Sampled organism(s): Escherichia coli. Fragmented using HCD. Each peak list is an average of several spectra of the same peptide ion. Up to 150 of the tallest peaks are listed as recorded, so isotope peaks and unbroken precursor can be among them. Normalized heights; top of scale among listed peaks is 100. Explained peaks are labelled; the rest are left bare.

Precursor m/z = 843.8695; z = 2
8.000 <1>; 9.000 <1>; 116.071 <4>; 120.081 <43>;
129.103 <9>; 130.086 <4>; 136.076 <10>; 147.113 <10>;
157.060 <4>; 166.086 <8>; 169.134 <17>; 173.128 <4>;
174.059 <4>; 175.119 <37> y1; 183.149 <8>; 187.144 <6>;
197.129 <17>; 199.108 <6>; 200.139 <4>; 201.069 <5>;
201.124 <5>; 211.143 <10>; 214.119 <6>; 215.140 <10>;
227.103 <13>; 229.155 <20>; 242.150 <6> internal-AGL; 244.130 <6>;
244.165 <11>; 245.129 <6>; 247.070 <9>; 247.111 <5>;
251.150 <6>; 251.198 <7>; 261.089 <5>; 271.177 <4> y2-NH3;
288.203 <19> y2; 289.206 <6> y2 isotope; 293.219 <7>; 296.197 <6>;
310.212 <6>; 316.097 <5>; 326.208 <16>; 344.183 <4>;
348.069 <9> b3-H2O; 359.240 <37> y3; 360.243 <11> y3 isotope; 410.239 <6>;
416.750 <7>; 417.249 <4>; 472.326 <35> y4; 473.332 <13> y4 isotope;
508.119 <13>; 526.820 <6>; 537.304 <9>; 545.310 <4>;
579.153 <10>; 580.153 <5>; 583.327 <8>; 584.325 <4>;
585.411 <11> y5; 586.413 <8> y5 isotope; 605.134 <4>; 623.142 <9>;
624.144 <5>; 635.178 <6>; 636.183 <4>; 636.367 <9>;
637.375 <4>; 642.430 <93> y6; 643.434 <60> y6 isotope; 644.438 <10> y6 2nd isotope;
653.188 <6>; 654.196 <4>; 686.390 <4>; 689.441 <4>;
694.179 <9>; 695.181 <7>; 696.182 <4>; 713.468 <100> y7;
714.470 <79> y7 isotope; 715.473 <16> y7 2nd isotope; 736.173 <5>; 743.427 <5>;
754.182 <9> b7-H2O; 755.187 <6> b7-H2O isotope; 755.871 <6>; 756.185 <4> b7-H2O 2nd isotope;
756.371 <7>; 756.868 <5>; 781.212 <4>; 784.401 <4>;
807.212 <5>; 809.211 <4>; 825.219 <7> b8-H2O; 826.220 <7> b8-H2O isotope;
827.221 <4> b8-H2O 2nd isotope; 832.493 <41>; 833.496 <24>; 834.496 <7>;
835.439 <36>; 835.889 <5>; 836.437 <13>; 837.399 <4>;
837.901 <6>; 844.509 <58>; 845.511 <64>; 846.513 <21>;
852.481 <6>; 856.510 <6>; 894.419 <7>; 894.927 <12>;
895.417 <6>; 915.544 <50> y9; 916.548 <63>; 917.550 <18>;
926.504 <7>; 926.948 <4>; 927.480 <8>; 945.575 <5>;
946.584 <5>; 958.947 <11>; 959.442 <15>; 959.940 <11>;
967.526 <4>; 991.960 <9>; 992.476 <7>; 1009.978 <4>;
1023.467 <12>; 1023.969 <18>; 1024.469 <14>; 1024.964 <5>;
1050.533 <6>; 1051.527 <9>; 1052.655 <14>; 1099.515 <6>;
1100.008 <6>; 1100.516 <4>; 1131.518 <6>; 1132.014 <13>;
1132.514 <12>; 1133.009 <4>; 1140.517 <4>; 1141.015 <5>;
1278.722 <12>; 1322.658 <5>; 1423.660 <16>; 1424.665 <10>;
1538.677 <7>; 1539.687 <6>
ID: M(+15.99)DCSSECAMAGLLALR (90%); MDCSSECAM(+15.99)AGLLALR (5%)
Modifications: oxidation on M1
Elemental formula: C66H115N19O24S4
Bonds covered: 8 of 15
From protein: Phosphoglucomutase (pgm, P36938)
Location: 279-294
Order not fixed by the main ion series: M1-C7, A8-M9